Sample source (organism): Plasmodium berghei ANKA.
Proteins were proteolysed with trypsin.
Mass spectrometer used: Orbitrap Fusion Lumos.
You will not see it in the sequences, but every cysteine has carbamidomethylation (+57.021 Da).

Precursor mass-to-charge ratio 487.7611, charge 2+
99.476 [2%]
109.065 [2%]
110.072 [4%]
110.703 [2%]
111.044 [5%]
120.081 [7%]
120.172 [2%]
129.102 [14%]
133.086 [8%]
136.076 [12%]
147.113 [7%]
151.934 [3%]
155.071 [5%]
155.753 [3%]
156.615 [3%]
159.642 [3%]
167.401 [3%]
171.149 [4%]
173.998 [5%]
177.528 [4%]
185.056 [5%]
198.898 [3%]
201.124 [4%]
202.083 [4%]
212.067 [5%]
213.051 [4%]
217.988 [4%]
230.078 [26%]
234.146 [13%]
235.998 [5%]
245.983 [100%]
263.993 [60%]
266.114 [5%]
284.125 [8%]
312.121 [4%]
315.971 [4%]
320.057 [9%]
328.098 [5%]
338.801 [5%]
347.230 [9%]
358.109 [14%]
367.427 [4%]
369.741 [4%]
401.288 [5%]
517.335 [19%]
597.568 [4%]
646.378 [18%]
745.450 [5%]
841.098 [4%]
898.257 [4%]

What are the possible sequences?
DNVEGIISK
Chance of being right: 99%
Alternatives: none

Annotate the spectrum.
y1 = 147.113; y2 = 234.146; y3 = 347.230; y5 = 517.335; y6 = 646.378; y7 = 745.450; b2 = 230.078; y1-H2O = 129.102; b2-H2O = 212.067; b2-NH3 = 213.051; b3-NH3 = 312.121; a2 = 202.083